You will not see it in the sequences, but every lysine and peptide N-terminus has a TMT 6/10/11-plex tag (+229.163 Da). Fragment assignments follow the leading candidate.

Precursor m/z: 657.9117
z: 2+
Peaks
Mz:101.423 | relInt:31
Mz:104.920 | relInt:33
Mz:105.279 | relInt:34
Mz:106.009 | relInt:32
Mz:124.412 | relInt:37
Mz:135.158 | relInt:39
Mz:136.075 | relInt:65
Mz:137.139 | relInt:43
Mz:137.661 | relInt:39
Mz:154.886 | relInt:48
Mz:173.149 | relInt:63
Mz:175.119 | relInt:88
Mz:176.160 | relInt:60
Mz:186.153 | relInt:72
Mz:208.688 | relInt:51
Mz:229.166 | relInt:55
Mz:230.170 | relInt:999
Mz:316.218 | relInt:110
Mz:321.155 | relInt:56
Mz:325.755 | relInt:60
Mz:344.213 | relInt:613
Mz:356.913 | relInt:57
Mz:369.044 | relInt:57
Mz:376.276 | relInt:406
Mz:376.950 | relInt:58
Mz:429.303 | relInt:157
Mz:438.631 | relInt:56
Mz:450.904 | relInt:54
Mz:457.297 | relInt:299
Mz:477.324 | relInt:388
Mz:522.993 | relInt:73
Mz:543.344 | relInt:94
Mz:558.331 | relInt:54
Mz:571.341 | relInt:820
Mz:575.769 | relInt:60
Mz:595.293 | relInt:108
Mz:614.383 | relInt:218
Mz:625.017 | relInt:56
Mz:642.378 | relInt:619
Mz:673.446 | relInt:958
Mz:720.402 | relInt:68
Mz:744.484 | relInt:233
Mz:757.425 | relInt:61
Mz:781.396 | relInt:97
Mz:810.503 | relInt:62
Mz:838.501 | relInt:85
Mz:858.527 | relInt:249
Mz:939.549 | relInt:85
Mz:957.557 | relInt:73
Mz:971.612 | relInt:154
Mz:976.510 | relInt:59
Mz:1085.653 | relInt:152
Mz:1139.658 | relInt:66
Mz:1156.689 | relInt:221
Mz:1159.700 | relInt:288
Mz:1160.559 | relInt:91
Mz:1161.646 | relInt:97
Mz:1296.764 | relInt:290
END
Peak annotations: {"230.170": "tag ion", "316.218": "a1", "344.213": "b1", "376.276": "y1", "429.303": "a2", "457.297": "b2", "477.324": "y2", "543.344": "a3", "571.341": "b3", "614.383": "a4", "642.378": "b4", "673.446": "y4", "744.484": "y5", "810.503": "a6", "838.501": "b6", "858.527": "y6", "939.549": "b7", "971.612": "y7"}
First choice: NLNAPVTK
Estimated probability: 99%
Also possible: none in contention
Chemical formula: C53[13C]8H105N13[15N]2O16 | Precursor error: +1.2 ppm | Intensity explained: 68% | Neutral mass: 1313.809 Da

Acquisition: Material from Canis lupus familiaris was analysed. Recorded for this sample: strain: MDCK-II. Enzyme used for proteolysis: trypsin. Data acquired on Orbitrap Fusion Lumos.